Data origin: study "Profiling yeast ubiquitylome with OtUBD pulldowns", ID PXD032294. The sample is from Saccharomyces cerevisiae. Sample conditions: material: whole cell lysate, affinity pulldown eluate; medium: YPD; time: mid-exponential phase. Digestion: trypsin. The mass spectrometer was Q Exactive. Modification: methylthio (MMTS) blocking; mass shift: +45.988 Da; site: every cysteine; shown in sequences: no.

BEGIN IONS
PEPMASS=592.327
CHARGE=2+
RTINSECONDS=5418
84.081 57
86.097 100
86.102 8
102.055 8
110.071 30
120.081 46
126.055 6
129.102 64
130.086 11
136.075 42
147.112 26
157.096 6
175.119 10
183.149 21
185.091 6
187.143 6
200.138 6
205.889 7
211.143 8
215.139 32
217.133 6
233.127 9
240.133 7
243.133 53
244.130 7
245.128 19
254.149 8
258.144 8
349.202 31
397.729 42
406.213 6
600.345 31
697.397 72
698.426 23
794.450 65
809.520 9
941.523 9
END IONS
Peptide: IEFPPPSVAAR (prob. 0.99)
Mods: none
Formula: C55H86N14O15
Theoretical neutral mass: 1182.6397 Da
Matched intensity: 61%
Taxon: Saccharomyces cerevisiae
Observed mass: 1182.639 Da
Order not fixed by the main ion series: I1-E2, P6-A10
Ions assigned: 86.097 = imm(L/I), 102.055 = imm(E), 120.081 = imm(F), 157.096 = internal PS-CO, 175.119 = y1, 185.091 = internal PS, 215.139 = a2, 217.133 = internal FP-CO, 240.133 = internal SVA-H2O, 243.133 = b2, 245.128 = internal FP, 258.144 = internal SVA, 349.202 = y7^2+, 397.729 = y8^2+, 600.345 = y6, 697.397 = y7, 794.450 = y8, 941.523 = y9